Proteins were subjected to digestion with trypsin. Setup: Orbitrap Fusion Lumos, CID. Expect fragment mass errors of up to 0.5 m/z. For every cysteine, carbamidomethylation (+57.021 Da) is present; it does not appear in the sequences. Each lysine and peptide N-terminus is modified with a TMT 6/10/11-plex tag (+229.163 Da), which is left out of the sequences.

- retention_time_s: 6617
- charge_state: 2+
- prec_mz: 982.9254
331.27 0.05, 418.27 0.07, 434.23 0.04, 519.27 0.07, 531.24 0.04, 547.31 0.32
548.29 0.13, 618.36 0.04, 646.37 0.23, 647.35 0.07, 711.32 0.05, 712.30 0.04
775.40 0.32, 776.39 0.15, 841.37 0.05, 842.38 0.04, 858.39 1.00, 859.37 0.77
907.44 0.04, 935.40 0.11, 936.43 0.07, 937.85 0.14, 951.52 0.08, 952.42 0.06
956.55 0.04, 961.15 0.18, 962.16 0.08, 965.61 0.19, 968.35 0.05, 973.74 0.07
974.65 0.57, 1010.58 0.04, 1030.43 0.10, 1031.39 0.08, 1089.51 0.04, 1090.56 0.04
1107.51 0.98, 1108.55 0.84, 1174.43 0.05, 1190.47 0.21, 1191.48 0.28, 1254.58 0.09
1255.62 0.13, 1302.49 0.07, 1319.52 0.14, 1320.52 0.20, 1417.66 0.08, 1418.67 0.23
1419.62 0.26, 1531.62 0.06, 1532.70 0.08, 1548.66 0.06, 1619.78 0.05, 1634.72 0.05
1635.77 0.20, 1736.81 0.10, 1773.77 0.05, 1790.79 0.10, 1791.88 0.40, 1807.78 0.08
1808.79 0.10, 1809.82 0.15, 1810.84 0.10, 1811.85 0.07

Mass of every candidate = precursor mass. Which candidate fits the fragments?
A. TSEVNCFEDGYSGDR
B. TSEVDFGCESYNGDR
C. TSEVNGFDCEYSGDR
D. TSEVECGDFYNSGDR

D. Series b and y, matched ions: 10 for A, 11 for B, 10 for C and 20 for D.

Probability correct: 99%
Fragment annotation: y7 (858.39) | b8 (1107.51) | b8 iso1 (1108.55) | b3 (547.31) | b5 (775.40) | y12 (1418.67) | b4 (646.37) | y10 (1190.47) | b5 iso1 (776.39) | y11 (1319.52) | y5 (548.29) | b6 (935.40) | b14 (1790.79) | y9 (1030.43) | b9 (1254.58) | b10 (1417.66) | b4 iso1 (647.35) | y11-NH3 (1302.49) | a3 (519.27) | b2 (418.27) | b6 iso1 (936.43) | b11 (1531.62) | y6 (711.32) | y14 (1634.72) | b1 (331.27) | b14-NH3 (1773.77) | y7-NH3 (841.37) | y4 (434.23) | a6 (907.44) | y5-NH3 (531.24) | a4 (618.36) | b8-H2O (1089.51)